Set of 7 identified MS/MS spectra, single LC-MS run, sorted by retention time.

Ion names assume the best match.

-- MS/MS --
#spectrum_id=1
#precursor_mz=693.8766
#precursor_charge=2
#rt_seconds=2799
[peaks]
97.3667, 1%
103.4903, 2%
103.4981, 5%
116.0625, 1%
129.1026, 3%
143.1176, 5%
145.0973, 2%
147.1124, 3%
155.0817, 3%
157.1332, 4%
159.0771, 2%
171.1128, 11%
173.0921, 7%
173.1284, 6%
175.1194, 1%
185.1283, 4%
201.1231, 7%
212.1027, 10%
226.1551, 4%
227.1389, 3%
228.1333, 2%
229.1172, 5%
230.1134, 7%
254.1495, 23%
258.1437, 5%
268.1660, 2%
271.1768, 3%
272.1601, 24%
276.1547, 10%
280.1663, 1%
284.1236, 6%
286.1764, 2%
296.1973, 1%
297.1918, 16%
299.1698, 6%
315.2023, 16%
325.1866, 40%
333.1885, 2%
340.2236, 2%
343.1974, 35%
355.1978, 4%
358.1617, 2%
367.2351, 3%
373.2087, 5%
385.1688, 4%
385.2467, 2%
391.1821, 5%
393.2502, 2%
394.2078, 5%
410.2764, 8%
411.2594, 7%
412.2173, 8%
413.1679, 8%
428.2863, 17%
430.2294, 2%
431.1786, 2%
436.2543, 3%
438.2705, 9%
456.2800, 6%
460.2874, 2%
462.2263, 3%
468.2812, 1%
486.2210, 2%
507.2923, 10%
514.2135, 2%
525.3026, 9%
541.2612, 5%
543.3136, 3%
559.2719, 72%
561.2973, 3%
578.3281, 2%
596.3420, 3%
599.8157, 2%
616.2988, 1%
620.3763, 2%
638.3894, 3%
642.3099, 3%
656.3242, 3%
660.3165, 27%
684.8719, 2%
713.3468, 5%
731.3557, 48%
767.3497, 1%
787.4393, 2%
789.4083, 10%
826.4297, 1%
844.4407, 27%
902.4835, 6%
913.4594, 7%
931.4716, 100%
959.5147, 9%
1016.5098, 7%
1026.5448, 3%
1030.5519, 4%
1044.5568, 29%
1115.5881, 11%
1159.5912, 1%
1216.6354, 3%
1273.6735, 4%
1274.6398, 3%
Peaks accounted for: 175.12 is y1; 931.47 is y7; 1044.56 is y8; 1115.59 is y9; 201.12 is b2; 272.16 is b3; 343.20 is b4; 456.28 is b5; 1026.54 is b10; 254.15 is b3-H2O; 325.19 is b4-H2O; 438.27 is b5-H2O; 355.20 is b7-H2O++; 173.13 is a2; 315.20 is a4; 428.29 is a5; 684.87 is p-H2O++
Candidates:
#1 VTAALRDGELWR (prob. 0.95)
Apparently also in the isolation window: LDEAGIEVVETGR/2 at m/z 694.35, with 229.12 is b2; 333.19 is y3; 358.16 is b3; 462.23 is y4; 486.22 is b5; 561.30 is y5; 789.41 is y7; 959.51 is y9; 1030.55 is y10; 1159.59 is y11

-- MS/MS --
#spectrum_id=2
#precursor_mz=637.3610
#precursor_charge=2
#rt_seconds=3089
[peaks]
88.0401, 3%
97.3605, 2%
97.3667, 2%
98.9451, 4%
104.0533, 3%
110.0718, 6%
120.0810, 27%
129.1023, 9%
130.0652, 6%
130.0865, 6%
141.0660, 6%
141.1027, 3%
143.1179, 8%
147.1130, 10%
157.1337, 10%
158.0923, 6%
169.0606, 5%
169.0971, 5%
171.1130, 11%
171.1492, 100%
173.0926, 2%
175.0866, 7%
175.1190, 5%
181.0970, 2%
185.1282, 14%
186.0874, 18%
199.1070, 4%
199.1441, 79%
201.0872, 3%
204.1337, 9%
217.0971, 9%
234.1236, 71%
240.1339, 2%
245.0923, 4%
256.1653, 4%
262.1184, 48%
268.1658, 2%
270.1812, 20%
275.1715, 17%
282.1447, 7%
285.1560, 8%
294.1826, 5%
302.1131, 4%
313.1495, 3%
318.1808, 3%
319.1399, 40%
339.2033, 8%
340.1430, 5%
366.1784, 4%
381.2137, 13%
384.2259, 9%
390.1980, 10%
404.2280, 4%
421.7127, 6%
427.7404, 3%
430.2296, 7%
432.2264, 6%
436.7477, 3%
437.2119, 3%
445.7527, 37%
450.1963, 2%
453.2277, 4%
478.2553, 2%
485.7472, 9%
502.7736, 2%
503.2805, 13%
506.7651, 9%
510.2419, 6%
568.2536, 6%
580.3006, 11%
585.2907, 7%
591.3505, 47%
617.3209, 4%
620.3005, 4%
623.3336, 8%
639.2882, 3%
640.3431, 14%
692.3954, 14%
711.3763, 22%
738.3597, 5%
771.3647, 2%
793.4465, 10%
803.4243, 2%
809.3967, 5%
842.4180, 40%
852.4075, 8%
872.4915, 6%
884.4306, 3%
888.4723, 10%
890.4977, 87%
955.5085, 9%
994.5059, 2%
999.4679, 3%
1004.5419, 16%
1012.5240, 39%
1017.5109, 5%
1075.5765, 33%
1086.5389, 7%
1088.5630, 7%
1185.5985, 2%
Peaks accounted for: 147.11 is y1; 294.18 is y2; 381.21 is y3; 591.35 is y5; 692.40 is y6; 793.45 is y7; 890.50 is y8; 445.75 is y8++; 1004.54 is y9; 502.77 is y9++; 1075.58 is y10; 199.14 is b2; 270.18 is b3; 384.23 is b4; 129.10 is y1-H2O; 130.09 is y1-NH3; 872.49 is y8-H2O; 436.75 is y8-H2O++; 171.15 is a2; 143.12 is internal VA-CO; 158.09 is internal AN-CO; 171.11 is internal VA; 181.10 is internal PT-H2O; 186.09 is internal AN; 199.11 is internal PT; 285.16 is internal VAN; 313.15 is internal NPT; 120.08 is Imm-F
Candidates:
#1 VVANPTTPLSFK (prob. 0.99)
Apparently also in the isolation window: NFGIMAHIDAGK/2 at m/z 637.32, with 204.13 is y2; 262.12 is b2; 275.17 is y3; 319.14 is b3; 390.20 is y4; 432.23 is b4; 503.28 is y5; 640.34 is y6; 711.38 is y7; 771.36 is b7; 842.42 is y8; 955.51 is y9; 999.47 is b9; 1012.52 is y10

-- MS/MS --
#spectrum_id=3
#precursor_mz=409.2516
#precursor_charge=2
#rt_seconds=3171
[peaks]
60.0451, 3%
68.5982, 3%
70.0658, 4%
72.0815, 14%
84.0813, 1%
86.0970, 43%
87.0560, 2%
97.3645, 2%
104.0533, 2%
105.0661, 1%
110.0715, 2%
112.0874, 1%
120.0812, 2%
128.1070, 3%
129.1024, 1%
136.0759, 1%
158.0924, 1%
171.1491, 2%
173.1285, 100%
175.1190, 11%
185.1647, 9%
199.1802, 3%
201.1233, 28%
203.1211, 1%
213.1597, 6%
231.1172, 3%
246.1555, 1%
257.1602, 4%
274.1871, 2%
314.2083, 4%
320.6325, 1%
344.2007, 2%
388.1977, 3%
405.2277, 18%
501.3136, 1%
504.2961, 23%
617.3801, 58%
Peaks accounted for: 175.12 is y1; 274.19 is y2; 405.23 is y3; 504.30 is y4; 617.38 is y5; 201.12 is b2; 314.21 is b3; 158.09 is y1-NH3; 257.16 is y2-NH3; 388.20 is y3-NH3; 60.05 is a1; 173.13 is a2; 185.16 is internal LV-CO; 203.12 is internal VM-CO; 213.16 is internal LV; 231.12 is internal VM; 344.20 is internal LVM; 72.08 is Imm-V; 86.10 is Imm-L/I; 104.05 is Imm-M; 112.09 is Imm-R-NH3
Candidates:
#1 SILVMVR (prob. 0.99)

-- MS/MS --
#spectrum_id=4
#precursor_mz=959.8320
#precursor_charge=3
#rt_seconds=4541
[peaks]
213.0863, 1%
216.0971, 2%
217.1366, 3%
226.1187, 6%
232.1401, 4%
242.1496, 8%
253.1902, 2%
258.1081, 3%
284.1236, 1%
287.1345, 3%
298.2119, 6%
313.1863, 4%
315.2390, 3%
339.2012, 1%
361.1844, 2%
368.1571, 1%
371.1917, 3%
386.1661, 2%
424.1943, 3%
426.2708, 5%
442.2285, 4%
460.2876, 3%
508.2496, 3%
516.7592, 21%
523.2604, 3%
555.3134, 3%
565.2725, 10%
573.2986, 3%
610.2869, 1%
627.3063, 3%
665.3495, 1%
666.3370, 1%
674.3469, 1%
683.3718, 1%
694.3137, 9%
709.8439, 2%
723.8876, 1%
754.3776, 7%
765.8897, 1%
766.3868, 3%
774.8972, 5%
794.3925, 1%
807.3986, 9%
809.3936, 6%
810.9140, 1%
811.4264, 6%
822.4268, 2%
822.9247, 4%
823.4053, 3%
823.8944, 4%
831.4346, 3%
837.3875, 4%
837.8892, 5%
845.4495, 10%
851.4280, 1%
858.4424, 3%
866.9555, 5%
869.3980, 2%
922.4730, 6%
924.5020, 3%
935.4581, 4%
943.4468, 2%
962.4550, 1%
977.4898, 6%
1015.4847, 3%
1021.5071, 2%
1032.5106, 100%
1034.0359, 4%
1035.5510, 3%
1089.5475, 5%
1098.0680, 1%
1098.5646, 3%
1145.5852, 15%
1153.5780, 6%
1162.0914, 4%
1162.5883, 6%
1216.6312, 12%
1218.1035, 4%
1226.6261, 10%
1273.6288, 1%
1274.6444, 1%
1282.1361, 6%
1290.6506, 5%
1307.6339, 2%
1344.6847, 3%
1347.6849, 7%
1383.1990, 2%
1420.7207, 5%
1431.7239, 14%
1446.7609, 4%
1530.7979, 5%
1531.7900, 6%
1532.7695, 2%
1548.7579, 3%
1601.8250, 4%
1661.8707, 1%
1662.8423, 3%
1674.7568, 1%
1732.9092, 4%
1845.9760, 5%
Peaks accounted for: 232.14 is y2; 361.18 is y3; 508.25 is y4; 565.27 is y5; 694.31 is y6; 807.40 is y7; 935.46 is y8; 1032.51 is y9; 516.76 is y9++; 1145.59 is y10; 573.30 is y10++; 1216.63 is y11; 1344.68 is y12; 1431.72 is y13; 1530.80 is y14; 765.89 is y14++; 1601.83 is y15; 977.49 is y19++; 1034.04 is y20++; 1098.07 is y21++; 1162.09 is y22++; 1226.63 is y23++; 1290.65 is y24++; 298.21 is b3; 426.27 is b4; 555.31 is b5; 683.37 is b6; 811.43 is b7; 924.50 is b8; 1347.68 is b13; 674.35 is b13++; 1446.76 is b14; 723.89 is b14++; 1661.87 is b16; 831.43 is b16++; 1732.91 is b17; 866.96 is b17++; 1845.98 is b18; 1015.48 is y9-NH3; 1089.55 is y21-NH3++; 1153.58 is y22-NH3++; 1218.10 is y23-NH3++; 1282.14 is y24-NH3++; 666.34 is b6-NH3; 794.39 is b7-NH3; 822.43 is b16-H2O++; 822.92 is b16-NH3++; 858.44 is b17-NH3++; 216.10 is internal SQ; 226.12 is internal PQ; 242.15 is internal LQ; 258.11 is internal QE; 287.13 is internal SQA; 313.19 is internal ALQ; 339.20 is internal LPQ; 368.16 is internal QEQ-H2O; 371.19 is internal LQE; 386.17 is internal QEQ; 442.23 is internal ALQE; 1098.56 is y21++ M+1; 1162.59 is y22++ M+1; 1531.79 is y14 M+1
Candidates:
#1 IALQEQQLGTGHAVSQALPQLEGFEGR (prob. 0.99)

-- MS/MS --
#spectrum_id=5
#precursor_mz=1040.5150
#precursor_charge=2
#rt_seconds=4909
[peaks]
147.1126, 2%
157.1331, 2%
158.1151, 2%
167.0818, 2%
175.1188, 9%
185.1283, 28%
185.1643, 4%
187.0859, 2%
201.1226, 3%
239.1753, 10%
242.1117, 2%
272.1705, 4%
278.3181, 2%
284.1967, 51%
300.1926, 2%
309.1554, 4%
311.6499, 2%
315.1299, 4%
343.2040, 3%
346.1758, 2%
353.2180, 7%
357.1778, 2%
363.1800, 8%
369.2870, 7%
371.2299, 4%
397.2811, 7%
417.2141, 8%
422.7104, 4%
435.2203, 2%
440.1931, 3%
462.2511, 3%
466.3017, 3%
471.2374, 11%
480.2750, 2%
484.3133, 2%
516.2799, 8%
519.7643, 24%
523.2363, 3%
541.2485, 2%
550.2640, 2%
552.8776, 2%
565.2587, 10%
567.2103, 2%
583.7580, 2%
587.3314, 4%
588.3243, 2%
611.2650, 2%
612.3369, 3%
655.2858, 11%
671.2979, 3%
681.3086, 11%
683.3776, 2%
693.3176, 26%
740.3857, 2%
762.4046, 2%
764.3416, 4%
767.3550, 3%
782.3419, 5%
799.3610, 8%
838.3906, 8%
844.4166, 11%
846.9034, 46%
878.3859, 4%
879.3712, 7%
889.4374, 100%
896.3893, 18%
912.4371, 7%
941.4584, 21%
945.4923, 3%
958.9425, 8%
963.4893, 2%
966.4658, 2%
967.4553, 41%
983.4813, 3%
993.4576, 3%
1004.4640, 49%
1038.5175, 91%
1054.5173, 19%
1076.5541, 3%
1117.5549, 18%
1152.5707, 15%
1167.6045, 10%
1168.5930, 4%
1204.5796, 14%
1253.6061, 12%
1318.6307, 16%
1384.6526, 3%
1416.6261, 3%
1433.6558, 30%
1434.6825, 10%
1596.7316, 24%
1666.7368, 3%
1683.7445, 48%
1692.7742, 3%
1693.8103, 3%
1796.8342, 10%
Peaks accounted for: 175.12 is y1; 363.18 is y3; 462.25 is y4; 565.26 is y5; 693.32 is y7; 889.44 is y9; 1004.46 is y10; 1117.55 is y11; 1204.58 is y12; 1318.63 is y13; 1433.66 is y14; 1596.73 is y15; 1683.74 is y16; 1796.83 is y17; 185.13 is b2; 284.20 is b3; 397.28 is b4; 484.31 is b5; 762.40 is b7; 963.49 is b9; 1076.55 is b10; 1416.63 is y14-NH3; 1666.74 is y16-NH3; 466.30 is b5-H2O; 157.13 is a2; 369.29 is a4; 201.12 is internal IS; 300.19 is internal VIS; 371.23 is internal AVIS
Candidates:
#1 IAVISYDNSIDPVGACVGMR (prob. 0.90)

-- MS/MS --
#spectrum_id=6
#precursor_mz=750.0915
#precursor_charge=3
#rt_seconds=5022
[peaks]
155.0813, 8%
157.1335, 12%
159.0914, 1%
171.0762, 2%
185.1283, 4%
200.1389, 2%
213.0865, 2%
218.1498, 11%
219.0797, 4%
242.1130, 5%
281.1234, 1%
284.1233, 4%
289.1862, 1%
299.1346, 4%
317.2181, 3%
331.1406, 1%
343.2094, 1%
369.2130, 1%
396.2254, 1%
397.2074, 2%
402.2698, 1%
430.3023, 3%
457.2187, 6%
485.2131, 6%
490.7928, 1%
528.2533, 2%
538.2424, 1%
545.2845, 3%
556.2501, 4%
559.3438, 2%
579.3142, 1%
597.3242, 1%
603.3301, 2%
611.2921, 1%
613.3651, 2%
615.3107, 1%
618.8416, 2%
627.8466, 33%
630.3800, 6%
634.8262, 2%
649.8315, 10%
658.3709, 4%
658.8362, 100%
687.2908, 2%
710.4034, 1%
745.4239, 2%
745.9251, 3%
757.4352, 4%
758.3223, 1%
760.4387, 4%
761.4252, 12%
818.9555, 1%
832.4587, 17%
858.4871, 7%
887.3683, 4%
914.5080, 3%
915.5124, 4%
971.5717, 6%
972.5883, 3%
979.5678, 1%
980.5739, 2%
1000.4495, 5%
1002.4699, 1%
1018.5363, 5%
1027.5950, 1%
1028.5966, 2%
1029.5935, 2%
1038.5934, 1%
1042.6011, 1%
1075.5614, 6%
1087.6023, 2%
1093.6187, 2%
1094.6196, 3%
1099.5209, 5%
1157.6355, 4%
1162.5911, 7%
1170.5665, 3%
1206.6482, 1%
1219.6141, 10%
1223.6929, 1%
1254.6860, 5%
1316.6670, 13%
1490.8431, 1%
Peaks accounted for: 218.15 is y2; 289.19 is y3; 402.27 is y4; 979.57 is y9; 1093.62 is y11; 613.37 is b6; 760.44 is b7; 914.51 is b9; 1027.60 is b10; 200.14 is y2-H2O
Candidates:
#1 KINSAVFPGLQGGPLMHVIAAK (prob. 0.90)

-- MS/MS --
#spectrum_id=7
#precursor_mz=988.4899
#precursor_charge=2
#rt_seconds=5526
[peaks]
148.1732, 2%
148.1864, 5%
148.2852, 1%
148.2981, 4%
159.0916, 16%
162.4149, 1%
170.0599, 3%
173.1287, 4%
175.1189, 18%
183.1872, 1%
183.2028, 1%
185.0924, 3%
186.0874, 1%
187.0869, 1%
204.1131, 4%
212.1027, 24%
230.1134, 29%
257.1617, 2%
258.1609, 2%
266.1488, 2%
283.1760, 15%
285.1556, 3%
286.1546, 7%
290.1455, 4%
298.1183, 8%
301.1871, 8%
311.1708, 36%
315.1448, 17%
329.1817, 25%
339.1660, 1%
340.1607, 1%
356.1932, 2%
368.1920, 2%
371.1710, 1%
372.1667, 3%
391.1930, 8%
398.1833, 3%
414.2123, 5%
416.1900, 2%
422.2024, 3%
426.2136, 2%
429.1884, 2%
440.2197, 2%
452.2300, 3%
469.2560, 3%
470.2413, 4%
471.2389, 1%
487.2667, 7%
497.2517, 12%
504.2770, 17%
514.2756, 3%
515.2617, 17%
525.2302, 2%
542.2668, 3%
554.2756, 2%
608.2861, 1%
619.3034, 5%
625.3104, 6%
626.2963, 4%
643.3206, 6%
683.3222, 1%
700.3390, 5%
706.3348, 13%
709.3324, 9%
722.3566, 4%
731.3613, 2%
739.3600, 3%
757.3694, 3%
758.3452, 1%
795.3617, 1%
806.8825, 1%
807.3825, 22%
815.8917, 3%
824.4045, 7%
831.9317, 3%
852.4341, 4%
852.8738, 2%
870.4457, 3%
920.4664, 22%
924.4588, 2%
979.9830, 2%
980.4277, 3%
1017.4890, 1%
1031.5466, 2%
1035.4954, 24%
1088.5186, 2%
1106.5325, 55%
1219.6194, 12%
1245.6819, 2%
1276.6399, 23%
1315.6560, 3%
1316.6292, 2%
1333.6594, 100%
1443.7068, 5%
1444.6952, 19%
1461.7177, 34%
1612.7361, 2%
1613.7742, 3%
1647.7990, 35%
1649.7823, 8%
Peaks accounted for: 175.12 is y1; 290.15 is y2; 391.19 is y3; 504.28 is y4; 619.30 is y5; 706.33 is y6; 807.38 is y7; 920.47 is y8; 1035.50 is y9; 1106.53 is y10; 1219.62 is y11; 1276.64 is y12; 1333.66 is y13; 1461.72 is y14; 731.36 is y14++; 1647.80 is y15; 824.40 is y15++; 924.46 is y17++; 230.11 is b3; 329.18 is b4; 515.26 is b5; 643.32 is b6; 700.34 is b7; 757.37 is b8; 870.45 is b9; 1017.49 is y9-H2O; 1088.52 is y10-H2O; 1315.66 is y13-H2O; 1316.63 is y13-NH3; 1443.71 is y14-H2O; 1444.70 is y14-NH3; 722.36 is y14-H2O++; 815.89 is y15-NH3++; 212.10 is b3-H2O; 311.17 is b4-H2O; 497.25 is b5-H2O; 625.31 is b6-H2O; 626.30 is b6-NH3; 852.43 is b9-H2O; 301.19 is a4; 487.27 is a5; 979.98 is p-NH3++; 186.09 is internal QG; 258.16 is internal VW-CO; 286.15 is internal VW; 315.14 is internal WQ; 356.19 is internal QGGI; 372.17 is internal WQG; 414.21 is internal VWQ; 429.19 is internal WQGG; 159.09 is Imm-W
Candidates:
#1 GATVWQGGIADLTSDLTDR (prob. 0.99)

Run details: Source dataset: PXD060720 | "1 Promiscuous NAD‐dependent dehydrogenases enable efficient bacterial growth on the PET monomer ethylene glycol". Organism(s): Paracoccus denitrificans SD1. The proteins underwent trypsin digestion. Note that the data were acquired on Orbitrap Exploris 480 with HCD fragmentation.